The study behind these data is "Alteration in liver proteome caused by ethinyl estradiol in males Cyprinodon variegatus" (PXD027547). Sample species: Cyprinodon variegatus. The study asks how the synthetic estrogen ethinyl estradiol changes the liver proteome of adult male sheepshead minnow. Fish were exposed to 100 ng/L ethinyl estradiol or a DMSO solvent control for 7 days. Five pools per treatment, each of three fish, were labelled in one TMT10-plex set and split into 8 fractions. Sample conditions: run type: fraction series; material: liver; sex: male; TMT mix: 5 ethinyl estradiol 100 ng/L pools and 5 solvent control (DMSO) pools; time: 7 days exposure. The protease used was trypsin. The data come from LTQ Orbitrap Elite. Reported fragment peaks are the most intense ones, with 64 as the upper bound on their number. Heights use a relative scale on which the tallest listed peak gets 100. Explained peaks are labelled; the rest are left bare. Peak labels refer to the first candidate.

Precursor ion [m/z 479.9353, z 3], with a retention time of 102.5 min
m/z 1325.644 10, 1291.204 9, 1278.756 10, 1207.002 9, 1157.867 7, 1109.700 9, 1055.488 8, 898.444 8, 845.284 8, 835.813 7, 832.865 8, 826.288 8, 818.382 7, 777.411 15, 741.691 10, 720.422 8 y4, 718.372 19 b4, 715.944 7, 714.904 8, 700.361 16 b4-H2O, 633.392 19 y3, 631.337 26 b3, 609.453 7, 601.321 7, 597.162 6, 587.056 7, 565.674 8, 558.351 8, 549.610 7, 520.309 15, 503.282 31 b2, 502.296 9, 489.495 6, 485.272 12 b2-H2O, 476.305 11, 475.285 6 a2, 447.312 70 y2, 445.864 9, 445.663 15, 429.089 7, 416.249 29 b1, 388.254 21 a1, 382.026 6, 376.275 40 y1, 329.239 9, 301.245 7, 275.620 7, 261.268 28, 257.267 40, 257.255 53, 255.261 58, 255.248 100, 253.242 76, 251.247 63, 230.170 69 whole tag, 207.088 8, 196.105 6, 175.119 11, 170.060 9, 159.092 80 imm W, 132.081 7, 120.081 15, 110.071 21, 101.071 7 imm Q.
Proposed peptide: (tmt)-WSQSSWAK(tmt)
Posterior probability: 99%
PTMs: a TMT 6/10/11-plex tag on the N-terminus and a TMT 6/10/11-plex tag on K8
Share of listed intensity explained: 36%
Bonds covered: 7 of 7
Protein: Large ribosomal subunit protein eL14 (A0A3Q2DLH5)
Species: Cyprinodon variegatus
Observed mass: 1436.784 Da
Residues the ladder does not order: none